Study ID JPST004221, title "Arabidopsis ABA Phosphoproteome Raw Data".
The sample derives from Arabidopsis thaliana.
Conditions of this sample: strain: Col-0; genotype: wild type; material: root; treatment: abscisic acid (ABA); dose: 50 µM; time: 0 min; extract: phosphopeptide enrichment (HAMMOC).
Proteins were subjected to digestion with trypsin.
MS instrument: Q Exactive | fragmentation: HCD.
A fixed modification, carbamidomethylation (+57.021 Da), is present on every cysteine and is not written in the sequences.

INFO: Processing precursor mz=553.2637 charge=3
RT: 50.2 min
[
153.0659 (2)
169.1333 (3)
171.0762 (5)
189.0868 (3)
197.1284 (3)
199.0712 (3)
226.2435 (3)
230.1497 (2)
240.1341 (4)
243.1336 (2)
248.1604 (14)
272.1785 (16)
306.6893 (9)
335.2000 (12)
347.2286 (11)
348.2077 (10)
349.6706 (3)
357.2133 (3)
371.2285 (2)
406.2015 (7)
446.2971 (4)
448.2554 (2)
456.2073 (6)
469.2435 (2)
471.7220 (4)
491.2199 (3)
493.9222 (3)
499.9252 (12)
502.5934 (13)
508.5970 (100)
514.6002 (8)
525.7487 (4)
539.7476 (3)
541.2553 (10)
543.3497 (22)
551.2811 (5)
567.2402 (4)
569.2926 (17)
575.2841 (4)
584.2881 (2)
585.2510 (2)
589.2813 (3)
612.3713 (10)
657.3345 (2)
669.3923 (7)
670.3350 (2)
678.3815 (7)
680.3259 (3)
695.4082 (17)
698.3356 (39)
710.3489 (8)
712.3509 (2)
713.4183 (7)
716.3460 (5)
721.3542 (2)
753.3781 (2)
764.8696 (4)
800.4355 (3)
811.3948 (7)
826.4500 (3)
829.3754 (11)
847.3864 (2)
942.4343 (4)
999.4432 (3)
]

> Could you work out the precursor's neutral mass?
A neutral mass of 1656.769 Da follows from (m/z − 1.00728) × 3.

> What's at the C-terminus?
Lysine [K].

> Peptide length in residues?
It has 14 residues.

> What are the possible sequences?
ESEKIEMTS(+79.97)PVVTK
ID confidence: almost certain

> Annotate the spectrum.
internal-PV-CO	169.13
a2	189.09
internal-PV	197.13
b2-H2O	199.07
y2-H2O	230.15
internal-IE	243.13
y2	248.16
y5++	272.18
y6-H3PO4++	306.69
y3	347.23
b6-H2O++	349.67
y7-H3PO4++	357.21
internal-EKI	371.23
y7++	406.20
y4	446.30
b4-H2O	456.21
y8++	471.72
y5	543.35
b5-H2O	569.29
y6-H3PO4	612.37
b6-H2O	698.34
y6	710.35
y12-H2O++	712.35
y7-H3PO4	713.42
b6	716.35
y12++	721.35
y13++	764.87
y7	811.39
b7-H2O	829.38
b7	847.39
y8	942.43

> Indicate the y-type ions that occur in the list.
y2, y3, y4, y5, y6, y7, y8, y12 and y13.